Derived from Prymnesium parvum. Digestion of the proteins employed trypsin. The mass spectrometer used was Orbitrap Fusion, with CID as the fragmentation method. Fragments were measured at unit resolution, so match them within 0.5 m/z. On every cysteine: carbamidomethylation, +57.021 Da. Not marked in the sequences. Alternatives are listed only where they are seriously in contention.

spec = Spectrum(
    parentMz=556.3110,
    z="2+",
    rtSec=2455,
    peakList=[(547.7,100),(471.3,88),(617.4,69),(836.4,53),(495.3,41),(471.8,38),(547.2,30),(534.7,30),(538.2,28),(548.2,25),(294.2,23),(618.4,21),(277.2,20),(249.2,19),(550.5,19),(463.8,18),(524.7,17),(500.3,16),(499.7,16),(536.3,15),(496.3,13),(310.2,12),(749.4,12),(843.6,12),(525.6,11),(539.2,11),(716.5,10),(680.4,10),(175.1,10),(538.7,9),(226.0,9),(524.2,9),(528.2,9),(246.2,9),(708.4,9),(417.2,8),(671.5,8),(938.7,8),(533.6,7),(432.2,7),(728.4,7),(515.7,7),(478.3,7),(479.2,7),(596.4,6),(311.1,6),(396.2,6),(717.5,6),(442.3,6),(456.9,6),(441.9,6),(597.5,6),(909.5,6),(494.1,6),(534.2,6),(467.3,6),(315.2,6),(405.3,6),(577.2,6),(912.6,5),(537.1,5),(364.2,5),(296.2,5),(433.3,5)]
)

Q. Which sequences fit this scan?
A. LGPQVGQGTVR (confidence 99%)

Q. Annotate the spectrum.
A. 175.1 = y1, 396.2 = b4, 432.2 = y4, 467.3 = a5, 471.3 = y9 2+, 478.3 = b5-NH3, 495.3 = b5, 496.3 = b5 isotope, 499.7 = y10 2+, 534.2 = b6-H2O, 547.7 = precursor-H2O 2+, 617.4 = y6, 618.4 = y6 isotope, 680.4 = b7, 716.5 = y7, 717.5 = y7 isotope, 909.5 = a10

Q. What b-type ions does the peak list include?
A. b4, b5 and b7.